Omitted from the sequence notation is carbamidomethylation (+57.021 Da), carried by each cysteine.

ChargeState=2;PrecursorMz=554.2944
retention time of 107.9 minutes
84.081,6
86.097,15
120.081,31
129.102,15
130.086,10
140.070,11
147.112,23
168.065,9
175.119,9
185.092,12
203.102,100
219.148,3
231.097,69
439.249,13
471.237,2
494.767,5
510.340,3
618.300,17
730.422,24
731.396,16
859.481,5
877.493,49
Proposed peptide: TEFGYHLIK
Estimated confidence: very high
Molecular formula: C53H78N12O14
Explained intensity: 82%
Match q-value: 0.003
Protein match: Periplasmic chaperone PpiD (PP_2304, Q88KI6)
Residues: 350-358
Taxon: Pseudomonas putida
Ions assigned:
84.081  K-NH3 immonium
86.097  L/I immonium
120.081  F immonium
129.102  y1-H2O
130.086  y1-NH3
147.112  y1
203.102  a2
231.097  b2
439.249  y7 2+
471.237  internal-GYHL
494.767  y8-H2O 2+
510.340  y4
730.422  y6
877.493  y7

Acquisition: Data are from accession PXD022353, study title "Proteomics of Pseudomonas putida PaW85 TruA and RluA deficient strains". Species of origin: Pseudomonas putida KT2440. Experimental condition: strain: PaW85 (KT2440 isogenic); material: whole cells; genotype: wild type; medium: M9 glucose + casamino acids; time: mid-log phase. The protease used was trypsin. For these measurements the instrument was LTQ Orbitrap XL.